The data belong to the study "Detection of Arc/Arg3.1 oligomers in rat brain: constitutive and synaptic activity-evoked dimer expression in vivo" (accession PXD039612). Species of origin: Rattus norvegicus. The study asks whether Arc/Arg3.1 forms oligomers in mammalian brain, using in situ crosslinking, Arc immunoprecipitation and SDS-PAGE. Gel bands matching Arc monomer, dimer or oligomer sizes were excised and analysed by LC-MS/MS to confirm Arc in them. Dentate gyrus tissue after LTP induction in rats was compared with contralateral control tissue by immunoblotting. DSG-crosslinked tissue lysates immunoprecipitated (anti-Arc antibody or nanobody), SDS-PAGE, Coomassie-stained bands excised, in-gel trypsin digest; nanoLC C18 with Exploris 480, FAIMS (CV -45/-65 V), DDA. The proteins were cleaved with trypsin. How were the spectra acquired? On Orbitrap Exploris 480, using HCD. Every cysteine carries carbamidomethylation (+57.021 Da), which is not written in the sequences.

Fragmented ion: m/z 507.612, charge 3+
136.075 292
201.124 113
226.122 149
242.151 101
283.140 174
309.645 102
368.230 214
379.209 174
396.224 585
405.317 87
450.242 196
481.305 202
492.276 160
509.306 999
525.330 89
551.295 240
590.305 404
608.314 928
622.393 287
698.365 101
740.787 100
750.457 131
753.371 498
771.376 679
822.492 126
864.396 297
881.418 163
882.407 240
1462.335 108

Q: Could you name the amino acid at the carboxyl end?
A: Arginine, R.

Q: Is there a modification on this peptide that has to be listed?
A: No, none.

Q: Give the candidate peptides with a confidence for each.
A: PQGLILQYGTAGFR (very high)

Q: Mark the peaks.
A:
  136.08 imm Y
  226.12 b2
  242.15 internal LQ
  283.14 b3
  368.23 a4
  379.21 y3
  396.22 b4
  450.24 y4
  492.28 b5-NH3
  509.31 b5
  551.30 y5
  590.31 y6-H2O
  608.31 y6
  622.39 b6
  750.46 b7
  753.37 y7-H2O
  771.38 y7
  881.42 y8-H2O
  882.41 y8-NH3

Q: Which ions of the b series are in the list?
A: b2, b3, b4, b5, b6 and b7.

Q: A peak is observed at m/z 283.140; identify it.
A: That's b3 at m/z 283.140, in other words the first 3 residues (PQG), charge 1+.